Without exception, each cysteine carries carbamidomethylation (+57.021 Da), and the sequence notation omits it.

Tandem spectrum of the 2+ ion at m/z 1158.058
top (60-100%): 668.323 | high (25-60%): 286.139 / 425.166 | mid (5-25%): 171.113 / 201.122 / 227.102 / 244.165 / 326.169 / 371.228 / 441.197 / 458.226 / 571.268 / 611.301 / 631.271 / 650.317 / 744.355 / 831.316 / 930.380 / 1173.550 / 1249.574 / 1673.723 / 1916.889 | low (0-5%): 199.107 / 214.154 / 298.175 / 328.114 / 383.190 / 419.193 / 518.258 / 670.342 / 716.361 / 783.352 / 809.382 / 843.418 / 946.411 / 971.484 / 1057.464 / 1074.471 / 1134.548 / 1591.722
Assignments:
mz,ion
171.113,b2
199.107,int. PE-CO
227.102,int. PE
244.165,y2
286.139,b3
326.169,int. DIP
328.114,int. PDD
419.193,int. DW(+3.99)I
425.166,int. DPPD
441.197,int. PEVD
518.258,int. VDW(+3.99)I
571.268,y5
631.271,int. PEVDW(+3.99)
650.317,y6-H2O
668.323,y6
744.355,int. PEVDW(+3.99)I
783.352,y7
946.411,y8
1074.471,y9
1173.550,y10
1591.722,y13
1916.889,y16
Candidates: {"GLDIPEVDW(+3.99)IVQYDPPDDPK": "65%"}
Neutral mass: 2314.101 Da

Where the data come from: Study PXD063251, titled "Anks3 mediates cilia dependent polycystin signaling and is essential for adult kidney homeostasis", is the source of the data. Derived from Mus musculus. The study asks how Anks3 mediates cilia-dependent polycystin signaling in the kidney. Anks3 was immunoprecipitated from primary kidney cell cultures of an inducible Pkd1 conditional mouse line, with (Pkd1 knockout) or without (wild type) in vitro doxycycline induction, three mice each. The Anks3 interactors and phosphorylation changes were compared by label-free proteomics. Sample details: strain: Pkd1 flox/flox; Pax8rtTA; TetOCre; material: primary kidney cell culture; extract: anti-Anks3 immunoprecipitate, 75 kDa gel band. The digestion used trypsin. Data were collected on Q Exactive Plus.